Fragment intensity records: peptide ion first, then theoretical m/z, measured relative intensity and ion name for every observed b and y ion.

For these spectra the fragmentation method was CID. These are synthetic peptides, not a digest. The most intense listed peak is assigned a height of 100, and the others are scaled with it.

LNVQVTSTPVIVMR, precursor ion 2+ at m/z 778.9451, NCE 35
228.134 ... 4 = b2+
306.159 ... 7 = y2+
327.203 ... 6 = b3+
405.228 ... 14 = y3+
408.244 ... 1 = y7++
455.261 ... 8 = b4+
502.284 ... 1 = y9++
518.312 ... 10 = y4+
554.330 ... 24 = b5+
615.847 ... 7 = y11++
617.380 ... 1 = y5+
655.377 ... 15 = b6+
665.382 ... 15 = y12++
714.433 ... 67 = y6+
722.403 ... 2 = y13++
742.409 ... 18 = b7+
815.481 ... 52 = y7+
843.457 ... 17 = b8+
902.513 ... 49 = y8+
940.510 ... 1 = b9+
1003.560 ... 100 = y9+
1039.578 ... 5 = b10+
1102.629 ... 37 = y10+
1152.662 ... 11 = b11+
1230.688 ... 16 = y11+
1251.731 ... 9 = b12+
1329.756 ... 4 = y12+
1382.771 ... 4 = b13+
1443.799 ... 1 = y13+

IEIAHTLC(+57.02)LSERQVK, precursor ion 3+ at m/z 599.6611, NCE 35
243.134 ... 14 = b2+
246.181 ... 1 = y2+
265.674 ... 2 = y4++
330.195 ... 1 = y5++
333.184 ... 1 = b6++
356.218 ... 5 = b3+
374.240 ... 3 = y3+
427.255 ... 3 = b4+
430.253 ... 3 = y7++
510.269 ... 4 = y8++
526.284 ... 3 = b9++
530.341 ... 5 = y4+
564.314 ... 8 = b5+
566.811 ... 5 = y9++
569.800 ... 9 = b10++
617.335 ... 10 = y10++
634.321 ... 1 = b11++
659.383 ... 3 = y5+
665.362 ... 3 = b6+
685.864 ... 35 = y11++
712.372 ... 9 = b12++
721.383 ... 45 = y12++
746.416 ... 3 = y6+
776.401 ... 7 = b13++
777.925 ... 100 = y13++
778.446 ... 100 = b7+
825.935 ... 15 = b14++
842.446 ... 27 = y14++
859.500 ... 2 = y7+
938.476 ... 2 = b8+
1019.530 ... 1 = y8+
1051.560 ... 1 = b9+
1132.614 ... 1 = y9+
1138.593 ... 1 = b10+
1233.662 ... 1 = y10+
1267.635 ... 1 = b11+

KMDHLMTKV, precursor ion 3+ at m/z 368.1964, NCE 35
118.086 ... 8 = y1+
174.118 ... 1 = y3++
188.088 ... 1 = b3++
239.638 ... 3 = y4++
246.181 ... 7 = y2+
256.618 ... 13 = b4++
260.143 ... 1 = b2+
296.180 ... 62 = y5++
313.160 ... 23 = b5++
347.229 ... 49 = y3+
364.710 ... 2 = y6++
375.170 ... 3 = b3+
378.680 ... 7 = b6++
422.223 ... 23 = y7++
429.204 ... 10 = b7++
478.269 ... 92 = y4+
487.744 ... 100 = y8++
512.229 ... 46 = b4+
591.353 ... 16 = y5+
625.313 ... 2 = b5+
728.412 ... 1 = y6+
756.353 ... 2 = b6+
843.439 ... 1 = y7+
857.401 ... 2 = b7+

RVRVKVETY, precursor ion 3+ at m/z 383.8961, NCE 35
182.081 ... 50 = y1+
206.643 ... 1 = b3++
256.177 ... 1 = b2+
283.129 ... 13 = y2+
320.171 ... 3 = y5++
320.224 ... 3 = b5++
369.705 ... 8 = y6++
369.758 ... 8 = b6++
412.171 ... 1 = y3+
412.278 ... 1 = b3+
434.280 ... 51 = b7++
484.804 ... 100 = b8++
497.290 ... 1 = y8++
511.240 ... 1 = y4+
511.346 ... 1 = b4+
639.335 ... 1 = y5+
639.441 ... 1 = b5+
738.403 ... 1 = y6+
738.510 ... 1 = b6+

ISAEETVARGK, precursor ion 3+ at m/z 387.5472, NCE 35
147.113 ... 1 = y1+
180.621 ... 1 = y3++
201.123 ... 11 = b2+
204.134 ... 1 = y2+
216.140 ... 1 = y4++
265.674 ... 1 = y5++
272.160 ... 1 = b3+
316.198 ... 3 = y6++
360.235 ... 1 = y3+
380.719 ... 2 = y7++
401.203 ... 1 = b4+
431.272 ... 3 = y4+
445.241 ... 7 = y8++
480.759 ... 100 = y9++
507.764 ... 1 = b10++
530.246 ... 3 = b5+
530.341 ... 3 = y5+
631.293 ... 1 = b6+
631.389 ... 1 = y6+
730.362 ... 1 = b7+
760.431 ... 1 = y7+
801.399 ... 1 = b8+
889.474 ... 1 = y8+

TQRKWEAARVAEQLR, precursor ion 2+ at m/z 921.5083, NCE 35
288.203 ... 1 = y2+
386.215 ... 3 = b3+
416.262 ... 11 = y3+
471.778 ... 1 = y8++
486.257 ... 1 = b8++
507.296 ... 1 = y9++
514.310 ... 2 = b4+
545.304 ... 1 = y4+
564.307 ... 1 = b9++
616.341 ... 4 = y5+
649.360 ... 1 = b11++
700.389 ... 4 = b5+
713.881 ... 11 = b12++
715.410 ... 8 = y6+
728.905 ... 7 = y12++
777.910 ... 3 = b13++
806.955 ... 7 = y13++
829.432 ... 25 = b6+
834.452 ... 28 = b14++
870.984 ... 7 = y14++
871.511 ... 3 = y7+
900.469 ... 100 = b7+
942.548 ... 1 = y8+
971.506 ... 3 = b8+
1013.585 ... 14 = y9+
1127.607 ... 2 = b9+
1142.628 ... 2 = y10+
1226.675 ... 1 = b10+
1297.712 ... 4 = b11+
1328.707 ... 3 = y11+
1426.755 ... 10 = b12+
1456.802 ... 3 = y12+
1554.814 ... 1 = b13+
1612.903 ... 1 = y13+
1667.898 ... 4 = b14+